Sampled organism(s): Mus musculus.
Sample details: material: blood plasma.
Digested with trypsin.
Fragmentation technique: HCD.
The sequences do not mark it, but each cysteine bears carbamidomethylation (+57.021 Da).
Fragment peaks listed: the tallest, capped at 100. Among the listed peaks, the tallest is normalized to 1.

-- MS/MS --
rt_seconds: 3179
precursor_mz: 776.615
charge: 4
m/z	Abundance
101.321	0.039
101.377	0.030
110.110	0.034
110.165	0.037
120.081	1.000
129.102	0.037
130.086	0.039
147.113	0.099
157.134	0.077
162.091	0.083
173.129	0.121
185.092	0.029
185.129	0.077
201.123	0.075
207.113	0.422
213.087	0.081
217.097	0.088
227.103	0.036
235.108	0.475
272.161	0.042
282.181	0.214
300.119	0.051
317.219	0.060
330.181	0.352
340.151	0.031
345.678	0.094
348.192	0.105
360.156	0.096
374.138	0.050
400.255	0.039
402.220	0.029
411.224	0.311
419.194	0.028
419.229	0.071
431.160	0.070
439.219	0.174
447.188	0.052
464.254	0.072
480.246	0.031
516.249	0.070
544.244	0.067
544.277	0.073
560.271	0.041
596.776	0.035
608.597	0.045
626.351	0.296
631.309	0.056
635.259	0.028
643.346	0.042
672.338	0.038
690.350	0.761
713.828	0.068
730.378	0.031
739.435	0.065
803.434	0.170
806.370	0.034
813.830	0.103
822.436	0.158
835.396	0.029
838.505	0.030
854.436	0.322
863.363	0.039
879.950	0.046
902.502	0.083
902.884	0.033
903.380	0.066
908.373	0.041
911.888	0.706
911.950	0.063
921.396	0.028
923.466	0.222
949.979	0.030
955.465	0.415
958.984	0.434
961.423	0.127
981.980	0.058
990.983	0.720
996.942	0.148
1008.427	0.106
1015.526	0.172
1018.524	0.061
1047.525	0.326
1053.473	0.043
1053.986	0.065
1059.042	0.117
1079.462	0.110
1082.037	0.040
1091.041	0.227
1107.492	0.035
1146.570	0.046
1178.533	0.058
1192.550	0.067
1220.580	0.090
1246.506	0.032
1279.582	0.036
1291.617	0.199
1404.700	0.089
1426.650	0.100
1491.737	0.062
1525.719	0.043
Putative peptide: VD[Dehydrated]LEISPDFLAVPVGGHENSHCICGNER
How sure: very low
Alternative assignments: VDLE[Dehydrated]ISPDFLAVPVGGHENSHCICGNER (very low)
The doubt is over which residue is modified.
Neutral mass: 3102.431 Da
What each peak is, assuming the first:
635.259: y5
908.373: y7 +CI
1246.506: y10 +NSH
813.830: y14++
863.363: y15++ +V
911.888: y16++ +P
961.423: y17++ +V
996.942: y18++ +A
439.219: b4
902.884: y16-H2O++
903.380: y16-NH3++
282.181: a3
411.224: a4
300.119: internal SPD
340.151: internal D[Dehydrated]LE
360.156: internal PDF
447.188: internal SPDF
544.277: internal PDFLA
643.346: internal PDFLAV
120.081: Imm-F